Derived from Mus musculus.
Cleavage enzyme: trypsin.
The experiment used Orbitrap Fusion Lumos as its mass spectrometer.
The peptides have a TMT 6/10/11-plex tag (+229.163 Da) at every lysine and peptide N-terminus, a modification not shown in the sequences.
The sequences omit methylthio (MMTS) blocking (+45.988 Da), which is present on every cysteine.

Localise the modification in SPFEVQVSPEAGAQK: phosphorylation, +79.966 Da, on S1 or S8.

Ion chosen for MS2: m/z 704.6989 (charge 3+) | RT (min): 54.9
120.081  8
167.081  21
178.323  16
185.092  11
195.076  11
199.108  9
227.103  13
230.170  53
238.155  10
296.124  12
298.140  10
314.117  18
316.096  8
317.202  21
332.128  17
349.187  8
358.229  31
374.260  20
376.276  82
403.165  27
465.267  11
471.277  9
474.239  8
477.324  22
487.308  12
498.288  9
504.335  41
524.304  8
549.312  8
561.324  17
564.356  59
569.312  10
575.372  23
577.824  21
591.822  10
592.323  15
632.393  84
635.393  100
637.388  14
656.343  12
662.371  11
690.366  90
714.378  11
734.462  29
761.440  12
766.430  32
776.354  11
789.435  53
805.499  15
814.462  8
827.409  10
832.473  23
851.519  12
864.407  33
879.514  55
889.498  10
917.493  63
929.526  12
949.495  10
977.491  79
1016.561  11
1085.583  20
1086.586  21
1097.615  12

ion(s): b4 at 690.366, b5 at 789.435 and b6 at 917.493 | fits: S8 | does not fit: S1. The modification lies on S8, hence SPFEVQVS[Phospho]PEAGAQK.

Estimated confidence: almost certain
Identified fragments: 120.081 is immonium F; 230.170 is intact tag; 298.140 is int. PEA; 317.202 is b1; 376.276 is y1; 465.267 is y7²⁺; 487.308 is y2-NH3; 504.335 is y2; 549.312 is y9-H3PO4²⁺; 561.324 is b3; 575.372 is y3; 632.393 is y4; 662.371 is a4; 690.366 is b4; 761.440 is a5; 789.435 is b5; 814.462 is y6-H2O; 832.473 is y6; 889.498 is a6; 917.493 is b6; 929.526 is y7; 1016.561 is b7; 1085.583 is b8-H3PO4; 1086.586 is b8-H3PO4 13C; 1097.615 is y9-H3PO4